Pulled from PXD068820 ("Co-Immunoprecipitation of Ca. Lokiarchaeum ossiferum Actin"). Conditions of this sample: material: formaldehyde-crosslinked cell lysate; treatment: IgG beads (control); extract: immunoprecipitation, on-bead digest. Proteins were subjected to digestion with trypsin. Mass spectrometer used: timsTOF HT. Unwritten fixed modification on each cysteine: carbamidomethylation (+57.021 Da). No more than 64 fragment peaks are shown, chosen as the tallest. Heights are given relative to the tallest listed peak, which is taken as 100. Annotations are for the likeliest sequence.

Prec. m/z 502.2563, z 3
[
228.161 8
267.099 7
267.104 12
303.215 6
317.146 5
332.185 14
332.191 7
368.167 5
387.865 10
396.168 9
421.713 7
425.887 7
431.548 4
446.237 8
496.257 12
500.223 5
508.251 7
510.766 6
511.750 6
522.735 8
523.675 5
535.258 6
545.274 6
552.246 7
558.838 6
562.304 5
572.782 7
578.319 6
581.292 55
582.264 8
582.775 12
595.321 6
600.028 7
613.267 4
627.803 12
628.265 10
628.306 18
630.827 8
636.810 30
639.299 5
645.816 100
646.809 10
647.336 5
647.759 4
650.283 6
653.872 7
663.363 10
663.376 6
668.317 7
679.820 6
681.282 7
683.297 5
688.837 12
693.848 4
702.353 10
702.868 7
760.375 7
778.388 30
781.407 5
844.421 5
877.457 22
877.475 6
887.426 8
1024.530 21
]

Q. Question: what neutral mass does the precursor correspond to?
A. (m/z − 1.00728) × 3 = 1503.747 Da.

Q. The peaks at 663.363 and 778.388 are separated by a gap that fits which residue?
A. The residue mass of aspartate (D) is 115.027, which matches the gap of 115.025.

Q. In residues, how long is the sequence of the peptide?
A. The peptide has 12 residues.

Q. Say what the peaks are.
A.
mz,ion
303.22,y2
332.19,y5++
387.87,y9+++
421.71,b7++
496.26,parent-H2O+++
572.78,y9-NH3++
581.29,y9++
628.31,b5
636.81,y10-H2O++
645.82,y10++
663.36,y5
679.82,b11++
693.85,y11-NH3++
702.35,y11++
760.38,y6-H2O
778.39,y6
877.46,y7
1024.53,y8

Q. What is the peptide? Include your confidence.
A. TIEHFVDSCLRK
Conf.: 0.99